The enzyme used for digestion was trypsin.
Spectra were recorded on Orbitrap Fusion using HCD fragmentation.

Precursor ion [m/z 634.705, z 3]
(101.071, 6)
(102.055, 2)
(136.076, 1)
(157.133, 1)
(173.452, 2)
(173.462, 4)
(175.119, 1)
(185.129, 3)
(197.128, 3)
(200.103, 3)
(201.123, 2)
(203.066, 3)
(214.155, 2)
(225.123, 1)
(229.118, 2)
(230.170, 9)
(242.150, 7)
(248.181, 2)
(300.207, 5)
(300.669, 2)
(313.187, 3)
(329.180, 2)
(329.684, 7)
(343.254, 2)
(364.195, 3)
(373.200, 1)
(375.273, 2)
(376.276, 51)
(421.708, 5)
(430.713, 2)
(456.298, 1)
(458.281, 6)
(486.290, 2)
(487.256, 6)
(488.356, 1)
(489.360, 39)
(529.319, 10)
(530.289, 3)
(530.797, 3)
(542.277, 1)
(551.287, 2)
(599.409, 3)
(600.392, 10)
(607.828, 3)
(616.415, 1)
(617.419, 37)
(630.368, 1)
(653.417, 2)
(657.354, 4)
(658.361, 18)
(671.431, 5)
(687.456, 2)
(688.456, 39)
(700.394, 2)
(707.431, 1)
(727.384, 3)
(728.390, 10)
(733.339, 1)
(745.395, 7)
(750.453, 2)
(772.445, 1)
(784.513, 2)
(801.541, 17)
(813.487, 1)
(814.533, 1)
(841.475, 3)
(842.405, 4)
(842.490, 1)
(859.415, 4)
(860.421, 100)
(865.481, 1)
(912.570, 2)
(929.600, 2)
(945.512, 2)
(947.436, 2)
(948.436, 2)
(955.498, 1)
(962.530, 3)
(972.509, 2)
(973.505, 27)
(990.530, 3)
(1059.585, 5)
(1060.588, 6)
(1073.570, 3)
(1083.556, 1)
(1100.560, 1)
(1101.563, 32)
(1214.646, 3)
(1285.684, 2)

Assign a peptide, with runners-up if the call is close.
  [TMT6plex]-LDAESDLQLAQIK[TMT6plex]: 99%

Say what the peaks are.
101.071 -> imm. Q, 102.055 -> imm. E, 157.133 -> internal-LA-CO, 185.129 -> internal-LA, 200.103 -> internal-AQ, 201.123 -> internal-DL-CO, 203.066 -> internal-SD, 214.155 -> internal-LQ-CO, 229.118 -> internal-DL, 230.170 -> tag ion, 242.150 -> internal-LQ, 313.187 -> internal-QLA, 343.254 -> b1, 376.276 -> y1, 458.281 -> b2, 489.360 -> y2, 529.319 -> b3, 599.409 -> y3-H2O, 600.392 -> y3-NH3, 617.419 -> y3, 630.368 -> a4, 658.361 -> b4, 671.431 -> y4-NH3, 688.456 -> y4, 727.384 -> b5-H2O, 745.395 -> b5, 784.513 -> y5-NH3, 801.541 -> y5, 842.405 -> b6-H2O, 860.421 -> b6, 912.570 -> y6-NH3, 929.600 -> y6, 945.512 -> a7, 955.498 -> b7-H2O, 973.505 -> b7, 1073.570 -> a8, 1083.556 -> b8-H2O, 1101.563 -> b8, 1214.646 -> b9, 1285.684 -> b10

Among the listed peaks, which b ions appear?
b1, b2, b3, b4, b5, b6, b7, b8, b9 and b10.

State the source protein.
Proteasome activator complex subunit 4 (PSME4, Q14997), residues 44 to 56.

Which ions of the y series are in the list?
y1, y2, y3, y4, y5 and y6.